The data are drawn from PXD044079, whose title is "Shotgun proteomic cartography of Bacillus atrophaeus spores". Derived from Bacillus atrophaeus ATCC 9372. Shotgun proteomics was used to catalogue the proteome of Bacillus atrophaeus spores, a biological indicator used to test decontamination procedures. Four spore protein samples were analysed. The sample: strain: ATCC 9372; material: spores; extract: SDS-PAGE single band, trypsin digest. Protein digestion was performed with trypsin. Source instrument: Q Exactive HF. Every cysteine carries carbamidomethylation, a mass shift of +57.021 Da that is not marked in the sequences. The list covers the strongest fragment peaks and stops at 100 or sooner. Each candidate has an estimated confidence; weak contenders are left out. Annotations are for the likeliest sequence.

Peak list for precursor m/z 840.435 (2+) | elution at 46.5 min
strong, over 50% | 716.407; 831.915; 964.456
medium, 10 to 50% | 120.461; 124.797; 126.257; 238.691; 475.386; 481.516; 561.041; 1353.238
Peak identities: 831.915 -> precursor-NH3++, 964.456 -> b7, 716.407 -> y6
Proposed sequence: CRYQIKDVINQSR
Confidence: 60%
Not ruled out: nothing close
Measured neutral mass: 1678.855 Da